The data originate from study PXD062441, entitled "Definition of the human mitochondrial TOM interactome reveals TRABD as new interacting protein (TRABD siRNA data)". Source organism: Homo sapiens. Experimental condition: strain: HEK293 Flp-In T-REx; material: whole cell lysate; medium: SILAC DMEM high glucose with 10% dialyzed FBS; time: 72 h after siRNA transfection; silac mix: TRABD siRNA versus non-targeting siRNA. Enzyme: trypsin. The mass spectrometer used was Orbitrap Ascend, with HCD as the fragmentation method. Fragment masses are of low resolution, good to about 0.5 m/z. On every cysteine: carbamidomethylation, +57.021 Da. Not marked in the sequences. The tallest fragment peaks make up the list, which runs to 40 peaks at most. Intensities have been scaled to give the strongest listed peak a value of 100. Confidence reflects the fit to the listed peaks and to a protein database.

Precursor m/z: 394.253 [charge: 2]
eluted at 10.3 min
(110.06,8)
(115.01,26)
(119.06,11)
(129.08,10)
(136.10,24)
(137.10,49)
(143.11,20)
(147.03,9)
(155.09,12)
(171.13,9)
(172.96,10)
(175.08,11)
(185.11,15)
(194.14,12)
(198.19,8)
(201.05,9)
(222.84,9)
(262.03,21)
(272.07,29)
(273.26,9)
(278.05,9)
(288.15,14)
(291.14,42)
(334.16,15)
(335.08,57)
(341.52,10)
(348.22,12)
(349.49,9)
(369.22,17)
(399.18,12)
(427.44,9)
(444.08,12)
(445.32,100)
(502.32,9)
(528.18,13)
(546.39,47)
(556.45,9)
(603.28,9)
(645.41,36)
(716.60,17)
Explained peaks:
155.09 → y1 +K[+8.0142]
291.14 → y2 +K[+8.0142]
348.22 → y3 +G
445.32 → y4 +P
546.39 → y5 +T
645.41 → y6 +V
716.60 → y7 +A
143.11 → b2 +AA
137.10 → y1-H2O
115.01 → a2
Plausible peptides:
1) AAVTPGK[+8.0142]K[+8.0142], confident, 99%
Bond coverage: 7 of 7
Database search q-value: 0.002
Protein match: Nucleolin (NCL, P19338)
Residues: 81-88
Species: Homo sapiens
Order not fixed by the main ion series: none